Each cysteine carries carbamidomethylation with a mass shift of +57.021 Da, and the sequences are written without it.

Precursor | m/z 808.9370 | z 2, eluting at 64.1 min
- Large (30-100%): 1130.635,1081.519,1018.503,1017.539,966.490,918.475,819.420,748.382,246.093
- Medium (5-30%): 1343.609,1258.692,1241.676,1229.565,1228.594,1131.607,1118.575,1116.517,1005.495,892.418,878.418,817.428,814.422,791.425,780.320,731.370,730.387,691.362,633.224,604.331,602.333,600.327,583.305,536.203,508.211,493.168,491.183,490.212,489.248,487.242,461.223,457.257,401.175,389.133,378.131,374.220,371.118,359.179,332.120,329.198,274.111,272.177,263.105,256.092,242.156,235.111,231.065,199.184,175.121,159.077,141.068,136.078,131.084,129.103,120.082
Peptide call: MNIQLVTSQIDAQR [very high, 99%]
PTMs: none | Formula: C67H117N21O23S | Theoretical neutral mass: 1615.8352 Da | Mass error: +15.0 ppm | Matched intensity: 29% | Cleavages seen: 11 of 13 | Taxon: Homo sapiens | Precursor neutral mass: 1615.859 Da | Termini: one end was not made by the enzyme
Peak annotations: 175.12 -> y1+, 246.09 -> b2+, 359.18 -> b3+, 374.22 -> y3+, 487.24 -> b4+, 489.25 -> y4+, 583.31 -> b5-NH3+, 600.33 -> b5+, 602.33 -> y5+, 730.39 -> y6+, 817.43 -> y7+, 918.48 -> y8+, 1017.54 -> y9+, 1130.64 -> y10+, 1241.68 -> y11-NH3+, 1258.69 -> y11+

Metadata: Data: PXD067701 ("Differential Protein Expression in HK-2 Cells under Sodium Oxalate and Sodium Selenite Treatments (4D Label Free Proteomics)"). Species sampled: Homo sapiens. Proteolytic enzyme: trypsin. Acquired on Q Exactive with HCD.